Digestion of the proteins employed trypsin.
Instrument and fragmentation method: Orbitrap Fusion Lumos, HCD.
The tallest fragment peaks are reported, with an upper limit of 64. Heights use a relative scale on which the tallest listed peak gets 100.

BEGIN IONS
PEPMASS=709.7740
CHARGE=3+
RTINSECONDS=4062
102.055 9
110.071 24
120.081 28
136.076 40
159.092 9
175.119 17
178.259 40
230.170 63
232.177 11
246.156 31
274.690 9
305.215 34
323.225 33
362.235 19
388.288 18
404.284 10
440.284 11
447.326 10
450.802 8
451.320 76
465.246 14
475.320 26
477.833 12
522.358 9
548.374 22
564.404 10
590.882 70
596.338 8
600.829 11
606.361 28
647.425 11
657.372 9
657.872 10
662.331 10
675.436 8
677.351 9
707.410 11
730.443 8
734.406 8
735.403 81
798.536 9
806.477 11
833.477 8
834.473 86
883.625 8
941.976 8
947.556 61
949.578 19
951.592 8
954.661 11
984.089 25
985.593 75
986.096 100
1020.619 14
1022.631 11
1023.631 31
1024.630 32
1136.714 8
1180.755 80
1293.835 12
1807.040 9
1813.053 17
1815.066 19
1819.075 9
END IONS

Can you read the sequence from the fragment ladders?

From precursor m/z 709.7740 and charge 3+, the neutral mass comes to 2126.300 Da.

y ions, from the C-terminus, starting at water plus a proton (19.018):
y1 451.320: +432.302 = K(+304.21)
y2 883.625: +432.305 = K(+304.21)
y3 954.661: +71.036 = A
y5 1180.755: +226.094 = a mass that would fit E + P
y6 1293.835: +113.080 = L/I
Taking the last y ion from MH+ leaves 833.47 = a gap (residues unknown)

b ions, from the N-terminus, starting at a proton (1.007):
b1 362.235: +361.228 = G with the terminal +304.21
b2 475.320: +113.085 = L/I
b3 606.361: +131.041 = M
b4 735.403: +129.042 = E
b5 834.473: +99.070 = V
b6 947.556: +113.083 = L/I

Combined: [+304.2071]-GLMEVL{226.094}AK[+304.2071]K[+304.2071]. These steps give only the mass of each gap. Each L may be isoleucine.

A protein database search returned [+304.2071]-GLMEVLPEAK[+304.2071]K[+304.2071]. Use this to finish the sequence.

- PE: calculated 226.095, observed 226.094
The peptide's calculated mass is 2126.295 Da.

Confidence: almost certain
Ion assignments: 102.055 Imm-E | 305.215 intact tag | 362.235 b1+ | 447.326 a2+ | 451.320 y1+ | 475.320 b2+ | 477.833 y3++ | 590.882 y5++ | 606.361 b3+ | 647.425 y6++ | 707.410 a4+ | 730.443 int. PEAK[+304.2071] | 735.403 b4+ | 806.477 a5+ | 834.473 b5+ | 883.625 y2+ | 947.556 b6+ | 954.661 y3+ | 1180.755 y5+ | 1293.835 y6+